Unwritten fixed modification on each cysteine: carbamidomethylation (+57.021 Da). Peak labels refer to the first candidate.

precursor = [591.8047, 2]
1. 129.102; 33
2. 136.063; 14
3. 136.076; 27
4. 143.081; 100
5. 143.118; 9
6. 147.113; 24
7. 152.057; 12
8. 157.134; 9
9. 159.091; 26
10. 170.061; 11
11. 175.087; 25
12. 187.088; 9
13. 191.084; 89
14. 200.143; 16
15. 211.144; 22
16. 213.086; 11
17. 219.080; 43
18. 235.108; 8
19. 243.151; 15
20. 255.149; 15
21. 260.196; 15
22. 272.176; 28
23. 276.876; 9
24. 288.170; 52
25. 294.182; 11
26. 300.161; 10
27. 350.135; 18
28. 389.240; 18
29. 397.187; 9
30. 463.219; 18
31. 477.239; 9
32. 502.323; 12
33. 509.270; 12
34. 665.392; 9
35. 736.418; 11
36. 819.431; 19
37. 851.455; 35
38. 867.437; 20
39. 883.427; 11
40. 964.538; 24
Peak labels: y1-H2O = 129.10; imm(Y) = 136.08; y1 = 147.11; a2 = 191.08; b2 = 219.08; y2 = 260.20; internal DAY = 350.14; y3 = 389.24; internal LDAY = 463.22; y4 = 502.32; y5 = 665.39; y6 = 736.42; y7 = 851.46; y8 = 964.54
Best match: SMLDAYIELK (confidence 99%)
Modifications: none
Formula: C53H87N11O17S
Monoisotopic mass: 1181.6002 Da
Precursor error: -4.5 ppm
Matched intensity: 43%
Bonds covered: 8 of 9
From protein: Glutamine synthetase (glnA, Q1LLN5)
Position in protein: 440-449
Taxon: Cupriavidus metallidurans
Measured neutral mass: 1181.595 Da
Specificity: one end was not made by the enzyme
Order not shown by the fragments: S1-M2

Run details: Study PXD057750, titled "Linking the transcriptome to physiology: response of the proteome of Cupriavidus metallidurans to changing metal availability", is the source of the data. The sample was taken from Cupriavidus metallidurans CH34. The enzyme used for digestion was trypsin. For these measurements the instrument was Orbitrap Exploris 480 and fragmentation was done by HCD.